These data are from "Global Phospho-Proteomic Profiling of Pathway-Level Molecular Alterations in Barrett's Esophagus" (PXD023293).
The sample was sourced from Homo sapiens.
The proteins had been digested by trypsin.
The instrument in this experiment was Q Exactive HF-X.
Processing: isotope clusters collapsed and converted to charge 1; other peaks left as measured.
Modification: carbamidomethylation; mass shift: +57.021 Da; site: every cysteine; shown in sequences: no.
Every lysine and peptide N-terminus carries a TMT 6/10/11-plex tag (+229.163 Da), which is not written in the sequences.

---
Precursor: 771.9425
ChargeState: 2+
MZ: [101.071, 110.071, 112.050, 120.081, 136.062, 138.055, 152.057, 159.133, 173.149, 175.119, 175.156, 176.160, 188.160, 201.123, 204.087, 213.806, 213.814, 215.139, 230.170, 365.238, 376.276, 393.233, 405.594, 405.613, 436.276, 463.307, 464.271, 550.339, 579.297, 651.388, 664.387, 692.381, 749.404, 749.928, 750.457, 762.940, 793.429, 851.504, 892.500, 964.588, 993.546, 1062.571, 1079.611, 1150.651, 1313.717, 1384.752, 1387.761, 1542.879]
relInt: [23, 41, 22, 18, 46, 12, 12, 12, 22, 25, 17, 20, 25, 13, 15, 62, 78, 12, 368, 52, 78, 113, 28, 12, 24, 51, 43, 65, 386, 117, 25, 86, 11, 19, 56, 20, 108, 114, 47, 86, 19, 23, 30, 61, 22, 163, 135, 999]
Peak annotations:
  201.123 int(TV)
  215.139 int(IT)
  230.170 whole tag
  365.238 a1
  376.276 y1
  393.233 b1
  436.276 a2
  463.307 y2
  464.271 b2
  550.339 y3
  579.297 b3
  651.388 y4
  664.387 a4
  692.381 b4
  750.457 y5
  762.940 prec-18^2
  793.429 b5
  851.504 y6
  892.500 b6
  964.588 y7
  993.546 b7
  1062.571 b8-18
  1079.611 y8
  1150.651 y9
  1542.879 prec
First choice: YADITVTSSK
Est. probability: 0.99
Modified residues: only the fixed ones; Molecular formula: C63[13C]8H117N13[15N]2O22; Calculated monoisotopic mass: 1541.8707 Da; Intensity explained: 78%; Bond coverage: 9 of 9; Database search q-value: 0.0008; Protein's organism: Homo sapiens; Measured neutral mass: 1541.870 Da